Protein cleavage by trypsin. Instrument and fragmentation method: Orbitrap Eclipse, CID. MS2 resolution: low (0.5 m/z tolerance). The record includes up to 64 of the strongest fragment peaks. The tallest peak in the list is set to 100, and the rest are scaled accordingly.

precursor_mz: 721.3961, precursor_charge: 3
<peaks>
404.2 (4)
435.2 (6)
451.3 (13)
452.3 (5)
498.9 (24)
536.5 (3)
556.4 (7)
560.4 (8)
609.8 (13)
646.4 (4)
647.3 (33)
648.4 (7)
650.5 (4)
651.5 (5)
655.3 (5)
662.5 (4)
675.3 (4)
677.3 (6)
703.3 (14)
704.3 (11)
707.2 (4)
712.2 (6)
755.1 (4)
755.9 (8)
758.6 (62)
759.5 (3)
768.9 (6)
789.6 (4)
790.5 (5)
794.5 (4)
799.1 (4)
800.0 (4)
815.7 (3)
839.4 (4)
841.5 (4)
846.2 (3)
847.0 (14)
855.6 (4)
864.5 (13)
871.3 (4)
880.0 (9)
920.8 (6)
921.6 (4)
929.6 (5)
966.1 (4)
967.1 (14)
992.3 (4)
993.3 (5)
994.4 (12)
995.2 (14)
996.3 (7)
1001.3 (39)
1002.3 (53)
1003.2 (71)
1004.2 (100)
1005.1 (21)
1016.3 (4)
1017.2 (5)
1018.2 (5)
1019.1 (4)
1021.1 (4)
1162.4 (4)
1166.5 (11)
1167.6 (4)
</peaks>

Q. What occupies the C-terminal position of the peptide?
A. R = arginine.

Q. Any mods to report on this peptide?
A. Yep: a TMTpro tag on the N-terminus and a TMTpro tag on K8.

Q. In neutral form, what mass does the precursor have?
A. It comes to 2161.166 Da, via (m/z − 1.00728) × 3.

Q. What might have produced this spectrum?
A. [TMTpro]-VQDFQEDK[TMTpro]ELFR
Confidence: very strong, 99%

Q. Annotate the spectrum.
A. 404.2 = b1+ | 435.2 = y3+ | 498.9 = y5++ | 556.4 = y6++ | 647.3 = b3+ | 648.4 = b3+ isotope | 758.6 = y9++ | 794.5 = b4+ | 864.5 = b9++ | 880.0 = y11++ | 994.4 = b11++ | 1166.5 = b7+ | 1167.6 = b7+ isotope

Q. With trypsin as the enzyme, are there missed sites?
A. The peptide has 1, after K8.

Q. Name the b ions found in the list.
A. b1, b3, b4, b7, b9 and b11.

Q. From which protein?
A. Phytanoyl-CoA dioxygenase, peroxisomal (PHYH, O14832), residues 121 to 132.

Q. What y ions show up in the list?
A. y3, y5, y6, y9 and y11.